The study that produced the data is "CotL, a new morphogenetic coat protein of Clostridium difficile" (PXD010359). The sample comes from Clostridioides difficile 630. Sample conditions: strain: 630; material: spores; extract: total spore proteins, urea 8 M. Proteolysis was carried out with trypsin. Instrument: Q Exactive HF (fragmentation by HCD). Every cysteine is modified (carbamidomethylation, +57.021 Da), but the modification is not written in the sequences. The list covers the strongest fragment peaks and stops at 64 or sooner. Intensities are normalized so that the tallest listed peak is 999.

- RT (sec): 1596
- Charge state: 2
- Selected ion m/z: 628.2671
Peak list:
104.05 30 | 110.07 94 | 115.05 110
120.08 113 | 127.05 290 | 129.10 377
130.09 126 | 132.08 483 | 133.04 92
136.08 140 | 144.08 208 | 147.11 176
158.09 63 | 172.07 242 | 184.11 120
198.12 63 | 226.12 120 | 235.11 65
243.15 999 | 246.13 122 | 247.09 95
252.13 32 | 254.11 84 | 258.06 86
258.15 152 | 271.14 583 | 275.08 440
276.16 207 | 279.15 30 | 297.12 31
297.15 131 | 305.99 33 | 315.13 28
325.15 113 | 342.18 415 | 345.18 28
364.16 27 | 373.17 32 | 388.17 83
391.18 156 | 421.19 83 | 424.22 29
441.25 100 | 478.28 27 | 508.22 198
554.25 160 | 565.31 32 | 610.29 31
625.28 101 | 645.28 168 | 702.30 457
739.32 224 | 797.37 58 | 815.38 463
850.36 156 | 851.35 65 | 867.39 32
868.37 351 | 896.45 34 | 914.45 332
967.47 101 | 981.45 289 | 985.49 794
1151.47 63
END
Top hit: NCIENAYDEK
How sure: 99%
Other candidates: none close
Molecular formula: C51H78N14O21S
Error: +0.8 ppm
Protein match: Threonine synthase (thrC, Q185Q9)
Protein positions: 72-81
Organism: Clostridioides difficile
Order taken from the database: N1-C2
What each peak is: b(2) at 275.08 | y(1)-18 at 129.10 | y(7) at 868.37 | y(8) at 981.45 | y(6) at 739.32 | y(2) at 276.16 | y(1) at 147.11 | y(4) at 554.25 | y(3) at 391.18 | y(7)-18 at 850.36 | y(2)-18 at 258.15 | immonium Y at 136.08 | y(1)-17 at 130.09 | y(5) at 625.28 | a(2) at 247.09 | immonium C(cam) at 133.04 | b(2)-17 at 258.06 | b(3) at 388.17 | y(3)-18 at 373.17 | int(ENA-18) at 297.12 | int(ENA) at 315.13